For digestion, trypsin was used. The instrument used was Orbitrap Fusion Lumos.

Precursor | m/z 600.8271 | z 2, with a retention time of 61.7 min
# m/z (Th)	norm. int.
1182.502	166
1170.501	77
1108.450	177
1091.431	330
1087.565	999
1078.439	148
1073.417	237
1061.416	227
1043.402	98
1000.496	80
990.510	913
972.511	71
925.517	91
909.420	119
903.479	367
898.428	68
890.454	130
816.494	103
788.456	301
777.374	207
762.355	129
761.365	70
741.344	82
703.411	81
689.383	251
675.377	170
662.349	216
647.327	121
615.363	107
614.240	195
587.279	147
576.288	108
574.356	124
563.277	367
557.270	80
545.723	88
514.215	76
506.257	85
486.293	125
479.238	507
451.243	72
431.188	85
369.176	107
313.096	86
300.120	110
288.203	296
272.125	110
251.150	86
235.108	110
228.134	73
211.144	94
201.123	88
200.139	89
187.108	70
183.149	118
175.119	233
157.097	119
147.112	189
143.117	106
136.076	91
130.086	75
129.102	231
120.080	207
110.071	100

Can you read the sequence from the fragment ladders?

The precursor has m/z 600.8271 and charge 2+, which gives a neutral mass of 1199.640 Da.

Reading the y ions from the C-terminus, with water plus a proton (19.018) as the start:
y1 147.112: +128.094 = K
y? 574.356: +427.244 = a stretch of undetermined residues
y? 689.383: +115.027 = D
y? 788.456: +99.073 = V
y? 903.479: +115.023 = D
y? 990.510: +87.031 = S
y? 1087.565: +97.055 = P
Going from the last y ion to the whole peptide (MH+): 113.08 = L/I

That gives LPSDVD{427.244}K; these steps do not settle the rest. L = Leu or Ile.

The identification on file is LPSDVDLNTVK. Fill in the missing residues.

LNTV accounts for the 427.244 gap (calc. 427.243).
Peptide mass: 1199.640 Da (calculated).

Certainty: very high, 99%
Peak annotations: 129.102 = y1-H2O | 130.086 = y1-NH3 | 147.112 = y1 | 183.149 = a2 | 211.144 = b2 | 300.120 = int(PSD) | 514.215 = int(PSDVD) | 574.356 = y5 | 689.383 = y6 | 788.456 = y7 | 903.479 = y8 | 990.510 = y9 | 1087.565 = y10